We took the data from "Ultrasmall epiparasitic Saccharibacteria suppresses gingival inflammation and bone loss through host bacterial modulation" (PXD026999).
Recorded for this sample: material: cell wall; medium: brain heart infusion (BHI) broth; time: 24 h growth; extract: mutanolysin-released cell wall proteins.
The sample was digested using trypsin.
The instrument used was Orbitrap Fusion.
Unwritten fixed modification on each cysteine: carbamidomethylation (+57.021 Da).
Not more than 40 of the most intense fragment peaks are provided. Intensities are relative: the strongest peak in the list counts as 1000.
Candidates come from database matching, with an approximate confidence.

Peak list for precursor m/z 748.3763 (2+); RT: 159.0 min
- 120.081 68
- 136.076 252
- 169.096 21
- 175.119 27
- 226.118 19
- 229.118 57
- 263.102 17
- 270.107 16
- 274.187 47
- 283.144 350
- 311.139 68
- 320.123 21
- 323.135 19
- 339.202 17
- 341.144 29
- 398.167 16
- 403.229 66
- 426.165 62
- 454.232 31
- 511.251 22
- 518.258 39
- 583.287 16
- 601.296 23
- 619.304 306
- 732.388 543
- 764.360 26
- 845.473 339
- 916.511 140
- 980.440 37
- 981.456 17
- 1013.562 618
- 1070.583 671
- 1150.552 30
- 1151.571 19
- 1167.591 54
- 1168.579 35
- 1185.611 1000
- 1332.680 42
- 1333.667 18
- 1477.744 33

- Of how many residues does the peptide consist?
  Its length is 13 residues.

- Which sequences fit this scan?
  YFDGPALITDEVR (0.99)

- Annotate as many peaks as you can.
  120.081 (immonium F) | 136.076 (immonium Y) | 169.096 (internal PA) | 175.119 (y1) | 226.118 (internal GPA) | 229.118 (internal EV) | 263.102 (internal FD) | 270.107 (internal DGP) | 274.187 (y2) | 283.144 (a2) | 311.139 (b2) | 320.123 (internal FDG) | 339.202 (internal GPAL) | 341.144 (internal DGPA) | 398.167 (a3) | 403.229 (y3) | 426.165 (b3) | 518.258 (y4) | 601.296 (y5-H2O) | 619.304 (y5) | 732.388 (y6) | 764.360 (b7) | 845.473 (y7) | 916.511 (y8) | 1013.562 (y9) | 1070.583 (y10) | 1167.591 (y11-H2O) | 1168.579 (y11-NH3) | 1185.611 (y11) | 1332.680 (y12)

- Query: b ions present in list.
  b2, b3 and b7.

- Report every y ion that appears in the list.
  y1, y2, y3, y4, y5, y6, y7, y8, y9, y10, y11 and y12.

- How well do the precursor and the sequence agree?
  The calculated m/z equals 748.3750; accordingly, the error equals +1.7 ppm.